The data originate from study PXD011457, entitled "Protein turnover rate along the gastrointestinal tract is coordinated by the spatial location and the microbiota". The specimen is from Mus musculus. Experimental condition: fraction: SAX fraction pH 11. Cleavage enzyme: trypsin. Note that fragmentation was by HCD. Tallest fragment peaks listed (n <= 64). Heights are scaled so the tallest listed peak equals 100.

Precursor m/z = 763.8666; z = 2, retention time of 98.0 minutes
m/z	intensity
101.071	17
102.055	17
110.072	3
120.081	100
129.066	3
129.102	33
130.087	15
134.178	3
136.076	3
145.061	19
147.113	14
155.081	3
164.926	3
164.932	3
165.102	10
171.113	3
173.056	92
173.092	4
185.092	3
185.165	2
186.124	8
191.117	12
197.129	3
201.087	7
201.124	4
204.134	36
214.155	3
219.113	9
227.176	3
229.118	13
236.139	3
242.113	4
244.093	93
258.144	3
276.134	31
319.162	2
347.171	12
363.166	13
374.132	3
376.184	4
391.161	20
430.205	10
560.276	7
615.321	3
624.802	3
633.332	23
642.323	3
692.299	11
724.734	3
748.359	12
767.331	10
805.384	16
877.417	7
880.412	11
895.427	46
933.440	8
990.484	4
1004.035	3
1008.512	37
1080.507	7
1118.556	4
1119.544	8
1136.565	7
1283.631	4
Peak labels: {"y1": 147.113, "y2": 204.134, "y3": 319.162, "y4": 376.184, "y6": 633.332, "y7": 748.359, "y8": 895.427, "y9": 1008.512, "y10": 1136.565, "y11": 1283.631, "y11++": 642.323, "b1": 173.056, "b2": 244.093, "b3": 391.161, "y1-H2O": 129.102, "y1-NH3": 130.087, "y2-H2O": 186.124, "y6-H2O": 615.321, "y8-H2O": 877.417, "y10-H2O": 1118.556, "y10-NH3": 1119.544, "y10-NH3++": 560.276, "a1": 145.061, "a3": 363.166, "internal AF-CO": 191.117, "internal AF": 219.113, "internal FQ": 276.134, "internal AFQ": 347.171, "internal DRTG": 430.205, "imm. Q": 101.071, "imm. E": 102.055, "imm. F": 120.081}
Candidate sequences:
1) (carb)-EAFQLFDRTGDGK: strong
PTMs: carbamylation on the N-terminus | Elemental formula: C66H99N19O23 | Precursor mass error: +1.7 ppm | Share of listed intensity explained: 82% | Bond coverage: 11 of 12 | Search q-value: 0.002 | Protein: Myosin light polypeptide 6 (Myl6, Q60605) | Position in protein: 14-26 | Protein's organism: Mus musculus | Stretches of unproven order: R8-T9